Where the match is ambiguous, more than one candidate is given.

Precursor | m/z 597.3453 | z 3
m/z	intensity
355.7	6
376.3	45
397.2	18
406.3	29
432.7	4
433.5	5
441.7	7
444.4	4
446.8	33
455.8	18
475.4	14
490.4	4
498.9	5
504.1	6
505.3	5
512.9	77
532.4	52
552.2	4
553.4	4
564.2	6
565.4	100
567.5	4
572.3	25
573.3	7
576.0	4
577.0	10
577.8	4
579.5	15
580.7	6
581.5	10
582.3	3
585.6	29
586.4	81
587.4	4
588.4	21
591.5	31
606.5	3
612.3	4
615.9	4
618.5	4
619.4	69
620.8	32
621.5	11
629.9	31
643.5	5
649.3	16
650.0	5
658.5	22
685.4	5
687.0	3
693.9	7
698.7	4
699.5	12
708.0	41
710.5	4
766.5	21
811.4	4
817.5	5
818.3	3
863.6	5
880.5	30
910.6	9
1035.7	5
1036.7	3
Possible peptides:
- [TMT6plex]-TLHETVNFSGVK[TMT6plex]	99%
PTMs: a TMT 6/10/11-plex tag on the N-terminus and a TMT 6/10/11-plex tag on K12 | Molecular formula: C75[13C]8H134N18[15N]2O23 | Calculated mass: 1789.0140 Da | Precursor mass error: +0.1 ppm | Bonds covered: 10 of 11 | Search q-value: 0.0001 | Protein's organism: Homo sapiens | Order not shown by the fragments: T1-L2
Peak labels: b4++ at 355.7, y1 at 376.3, b5++ at 406.3, b2 at 444.4, b6-H2O++ at 446.8, b6++ at 455.8, y2 at 475.4, y7++ at 490.4, b7++ at 512.9, y3 at 532.4, a3 at 553.4, b3 at 581.5, b3 isotope at 582.3, b8++ at 586.4, precursor-H2O+++ at 591.5, y4 at 619.4, b9++ at 629.9, b10-H2O++ at 649.3, b10++ at 658.5, b11++ at 708.0, b4 at 710.5, y5 at 766.5, b5 at 811.4, y6 at 880.5, b6 at 910.6

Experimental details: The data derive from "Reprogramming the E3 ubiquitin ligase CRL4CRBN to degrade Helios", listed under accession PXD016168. The sample was prepared from Homo sapiens. The enzyme used for digestion was trypsin. Precursors were fragmented using CID; instrument: Orbitrap Fusion Lumos. Fragment m/z values are accurate only to about 0.5.